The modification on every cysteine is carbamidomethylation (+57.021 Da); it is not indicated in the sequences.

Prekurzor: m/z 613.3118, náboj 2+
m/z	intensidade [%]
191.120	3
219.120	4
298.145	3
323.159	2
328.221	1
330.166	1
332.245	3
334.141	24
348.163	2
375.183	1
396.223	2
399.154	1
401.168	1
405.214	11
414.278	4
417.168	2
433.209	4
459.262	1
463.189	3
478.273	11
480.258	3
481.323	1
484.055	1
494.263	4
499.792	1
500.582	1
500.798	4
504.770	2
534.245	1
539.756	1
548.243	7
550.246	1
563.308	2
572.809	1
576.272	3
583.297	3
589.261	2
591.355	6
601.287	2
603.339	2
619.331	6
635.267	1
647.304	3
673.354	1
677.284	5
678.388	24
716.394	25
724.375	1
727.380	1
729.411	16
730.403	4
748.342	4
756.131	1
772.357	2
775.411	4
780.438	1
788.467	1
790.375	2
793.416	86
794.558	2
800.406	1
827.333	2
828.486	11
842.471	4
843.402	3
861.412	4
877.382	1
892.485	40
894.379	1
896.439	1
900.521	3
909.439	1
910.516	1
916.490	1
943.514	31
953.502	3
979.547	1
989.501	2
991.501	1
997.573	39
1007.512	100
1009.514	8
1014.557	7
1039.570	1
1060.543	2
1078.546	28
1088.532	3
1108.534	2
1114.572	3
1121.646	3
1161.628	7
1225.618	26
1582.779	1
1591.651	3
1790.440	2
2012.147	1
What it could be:
- FADVDSIM(ox)IAK	99%
Modified residues: oxidation on M8; Calculated monoisotopic mass: 1224.6060 Da; Error: +2.5 ppm; Explained intensity: 65%; Bonds covered: 7 of 10; Observed mass: 1224.609 Da
Assigned peaks:
478.273 → y4
591.355 → y5
678.388 → y6
793.416 → y7
892.485 → y8
1007.512 → y9
1078.546 → y10
334.141 → b3
433.209 → b4
548.243 → b5
635.267 → b6
775.411 → y7-H2O
828.486 → y8-CH4SO
943.514 → y9-CH4SO
989.501 → y9-H2O
1014.557 → y10-CH4SO
1060.543 → y10-H2O
877.382 → b8-H2O
191.120 → a2
405.214 → a4
1225.618 → prec
348.163 → SIM(ox) internal
401.168 → ADVD internal
463.189 → DSIM(ox) internal
Likely also present: NLPALPSSGLGAK, charge 2, m/z 612.85; its peaks: b4 396.223, y8 716.394, y10 900.521, y11 997.573

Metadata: Organism: Phytophthora nicotianae. Sample conditions: material: zoospore flagella membrane fraction; time: zoospore stage; medium: V8 liquid medium, then 2% water agar for 7 days, zoospores released in water; extract: membrane-enriched (Mem-PER), SDS-PAGE gel band in-gel tryptic digest. Enzymatic digestion was performed using trypsin. MS instrument: timsTOF Pro.